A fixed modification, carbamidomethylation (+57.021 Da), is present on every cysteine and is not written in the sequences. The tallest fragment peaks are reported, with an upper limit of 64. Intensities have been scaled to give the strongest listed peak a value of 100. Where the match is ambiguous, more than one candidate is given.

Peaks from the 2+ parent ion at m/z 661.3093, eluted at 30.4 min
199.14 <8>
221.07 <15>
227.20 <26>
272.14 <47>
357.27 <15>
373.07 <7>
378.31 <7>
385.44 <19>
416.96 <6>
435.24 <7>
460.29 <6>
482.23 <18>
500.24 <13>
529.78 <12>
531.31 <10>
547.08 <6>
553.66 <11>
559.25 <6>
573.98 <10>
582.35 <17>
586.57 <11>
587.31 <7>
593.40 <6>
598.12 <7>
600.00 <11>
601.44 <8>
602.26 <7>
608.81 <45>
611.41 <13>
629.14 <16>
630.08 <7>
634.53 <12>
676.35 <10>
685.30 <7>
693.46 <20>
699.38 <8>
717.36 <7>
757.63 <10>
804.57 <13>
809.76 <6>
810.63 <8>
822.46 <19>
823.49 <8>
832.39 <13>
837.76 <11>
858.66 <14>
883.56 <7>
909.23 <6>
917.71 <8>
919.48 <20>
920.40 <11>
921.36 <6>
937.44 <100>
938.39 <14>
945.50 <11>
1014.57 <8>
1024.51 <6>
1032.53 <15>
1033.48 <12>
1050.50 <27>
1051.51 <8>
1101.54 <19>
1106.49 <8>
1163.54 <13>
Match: SALLDEKTDQDS, probability 99%
Monoisotopic mass: 1320.6045 Da
Precursor mass error: -0.3 ppm
Cleavages seen: 6 of 11
Taxon: Sus scrofa
Termini: one end was not made by the enzyme
Peak identities:
y2: 221.07
b3: 272.14
a4: 357.27
y8-H2O^2+: 460.29
b5-H2O: 482.23
b5: 500.24
y10^2+: 582.35
b11^2+ or y11-H2O^2+: 608.81
b6-H2O: 611.41
y6: 693.46
y7: 822.46
y7 isotope: 823.49
y8: 937.44
y8 isotope: 938.39
a9: 945.50
y9: 1050.50
y9 isotope: 1051.51
b10: 1101.54
y10: 1163.54

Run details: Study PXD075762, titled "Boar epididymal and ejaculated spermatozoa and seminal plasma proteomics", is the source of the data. The biological material was derived from Sus scrofa domesticus. The study characterises the proteomes of boar epididymal spermatozoa, ejaculated spermatozoa and seminal plasma to identify seminal plasma proteins bound to ejaculated sperm. Pooled samples from several boars were separated by SDS-PAGE into 20 gel bands each, and each band was analysed by nanoLC-MS/MS, in technical triplicate for the sperm samples. Conditions of this sample: strain: Pietrain; material: epididymal spermatozoa; health: mature fertile; fraction: gel band 18; extract: SDS extraction, SDS-PAGE in-gel tryptic digest. Proteolysis was carried out with trypsin. Instrument: LTQ Orbitrap Velos (fragmentation by CID). MS2 resolution: low (0.5 m/z tolerance).